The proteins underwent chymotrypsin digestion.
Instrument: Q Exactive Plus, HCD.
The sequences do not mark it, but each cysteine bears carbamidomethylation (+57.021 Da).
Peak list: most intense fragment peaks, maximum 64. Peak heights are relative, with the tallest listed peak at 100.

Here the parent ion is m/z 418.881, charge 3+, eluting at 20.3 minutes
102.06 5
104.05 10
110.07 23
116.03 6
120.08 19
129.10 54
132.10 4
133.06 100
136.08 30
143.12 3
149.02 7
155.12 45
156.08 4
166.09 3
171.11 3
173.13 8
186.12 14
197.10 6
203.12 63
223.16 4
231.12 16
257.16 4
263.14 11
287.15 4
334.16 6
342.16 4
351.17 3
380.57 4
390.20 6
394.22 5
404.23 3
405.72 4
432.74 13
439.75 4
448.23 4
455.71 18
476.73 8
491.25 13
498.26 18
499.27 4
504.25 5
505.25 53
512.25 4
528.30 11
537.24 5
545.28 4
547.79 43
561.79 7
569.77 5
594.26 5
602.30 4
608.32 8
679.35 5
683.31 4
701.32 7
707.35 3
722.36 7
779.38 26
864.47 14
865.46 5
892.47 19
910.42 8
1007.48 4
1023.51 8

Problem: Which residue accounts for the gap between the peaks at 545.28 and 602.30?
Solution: gap=57.02; residue=glycine (G); residue mass=57.02

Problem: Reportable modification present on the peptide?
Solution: No, there is none to report.

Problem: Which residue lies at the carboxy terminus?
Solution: Asparagine, symbol N.

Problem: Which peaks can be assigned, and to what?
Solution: 133.06: y1; 203.12: a2; 505.25: b11²⁺; 110.07: imm H; 231.12: b2; 104.05: imm M; 476.73: b10²⁺; 561.79: b12²⁺; 116.03: y1-NH3; 102.06: imm E; 504.25: y11-NH3²⁺; 569.77: y12-NH3²⁺; 537.24: y6-NH3; 602.30: b6; 448.23: b9²⁺; 1007.48: y11-NH3; 545.28: b5

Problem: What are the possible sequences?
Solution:
* VMGKEGVHGGGLN, 0.99

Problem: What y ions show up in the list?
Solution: y1.

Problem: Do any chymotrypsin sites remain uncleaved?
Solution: The enzyme failed to cut after L12, giving a count of 1.

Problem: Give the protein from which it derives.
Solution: Profilin-2 (PFN2, P35080), residues 113 to 125.